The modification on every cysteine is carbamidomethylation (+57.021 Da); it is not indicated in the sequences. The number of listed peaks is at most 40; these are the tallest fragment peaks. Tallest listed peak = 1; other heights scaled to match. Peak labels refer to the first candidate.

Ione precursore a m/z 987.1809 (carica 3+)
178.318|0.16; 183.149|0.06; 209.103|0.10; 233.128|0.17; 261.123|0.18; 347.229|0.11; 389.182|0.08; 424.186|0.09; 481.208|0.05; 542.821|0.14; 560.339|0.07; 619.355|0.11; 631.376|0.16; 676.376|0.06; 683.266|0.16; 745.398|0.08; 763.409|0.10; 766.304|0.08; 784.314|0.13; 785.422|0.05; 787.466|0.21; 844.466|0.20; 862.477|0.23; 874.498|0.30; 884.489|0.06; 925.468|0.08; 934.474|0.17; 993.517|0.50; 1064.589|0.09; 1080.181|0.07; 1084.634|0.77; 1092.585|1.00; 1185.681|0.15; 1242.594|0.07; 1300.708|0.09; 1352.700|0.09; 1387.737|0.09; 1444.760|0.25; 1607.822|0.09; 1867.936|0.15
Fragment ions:
209.103  b2
233.128  int. PY-CO
261.123  int. PY
347.229  y3
424.186  int. PYY
481.208  int. PYYG
542.821  y11^2
560.339  y5
619.355  b6
631.376  y6
676.376  b7
683.266  int. PYYGSD
745.398  b8-H2O
763.409  b8
787.466  y8
844.466  b9-H2O
862.477  b9
874.498  y9
925.468  y18-H2O^2
934.474  y18^2
993.517  b10
1064.589  a11
1084.634  y11
1092.585  b11
1185.681  y12
1300.708  y13
1352.700  b13
1387.737  y14
1444.760  y15
1607.822  y16
1867.936  y18
Interpretation: AHPSILGSVMVPYYGSDTPLSGVANVTVK
Conf.: confident
Calculated mass: 2958.5161 Da
Precursor error: +1.6 ppm
Explained intensity: 89%
Cleavages seen: 18 of 28
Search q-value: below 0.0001
Observed mass: 2958.521 Da

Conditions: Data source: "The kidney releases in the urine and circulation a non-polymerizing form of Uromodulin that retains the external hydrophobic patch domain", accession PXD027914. Experimental condition: organism: Homo sapiens; method: Orbitrap Fusion Lumos, trypsin digest, EThcD. The digestion used trypsin. Frag. method: HCD.